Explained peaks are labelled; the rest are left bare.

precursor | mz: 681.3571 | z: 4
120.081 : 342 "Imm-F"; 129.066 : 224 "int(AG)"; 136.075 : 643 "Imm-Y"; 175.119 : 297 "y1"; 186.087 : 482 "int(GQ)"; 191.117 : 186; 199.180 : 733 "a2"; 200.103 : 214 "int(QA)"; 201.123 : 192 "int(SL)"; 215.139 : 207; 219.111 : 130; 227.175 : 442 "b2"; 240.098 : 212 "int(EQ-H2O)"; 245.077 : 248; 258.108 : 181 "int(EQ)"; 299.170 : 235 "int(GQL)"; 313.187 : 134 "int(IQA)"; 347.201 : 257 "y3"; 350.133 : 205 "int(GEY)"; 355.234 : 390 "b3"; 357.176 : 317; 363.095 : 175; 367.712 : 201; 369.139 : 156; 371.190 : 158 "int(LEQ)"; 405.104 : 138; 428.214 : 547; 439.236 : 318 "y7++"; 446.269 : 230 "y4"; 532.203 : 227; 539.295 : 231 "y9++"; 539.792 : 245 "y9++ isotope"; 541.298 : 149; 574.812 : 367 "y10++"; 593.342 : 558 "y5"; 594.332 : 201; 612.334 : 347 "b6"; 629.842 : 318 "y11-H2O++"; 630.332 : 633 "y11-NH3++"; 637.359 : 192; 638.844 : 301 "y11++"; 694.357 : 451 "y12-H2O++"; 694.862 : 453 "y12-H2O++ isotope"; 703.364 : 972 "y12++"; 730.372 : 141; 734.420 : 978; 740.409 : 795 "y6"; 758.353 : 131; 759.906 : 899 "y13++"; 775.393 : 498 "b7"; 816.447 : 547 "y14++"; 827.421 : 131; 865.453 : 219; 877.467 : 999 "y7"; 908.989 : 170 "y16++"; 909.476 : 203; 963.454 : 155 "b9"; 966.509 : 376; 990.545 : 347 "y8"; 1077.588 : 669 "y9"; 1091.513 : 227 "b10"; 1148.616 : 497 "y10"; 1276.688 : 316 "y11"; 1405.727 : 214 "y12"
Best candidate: LIQAGEYMGQLLEQASLHFFVTAR (very strong)
Formula: C124H192N32O35S; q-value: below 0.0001; Taxon: Homo sapiens; Observed mass: 2721.399 Da; Stretches of unproven order: A4-E6, T22-A23

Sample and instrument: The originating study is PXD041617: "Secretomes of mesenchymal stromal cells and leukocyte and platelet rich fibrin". Source species: Homo sapiens. Proteins were cut into peptides with trypsin. Note that the data were acquired on LTQ Orbitrap Elite with HCD fragmentation.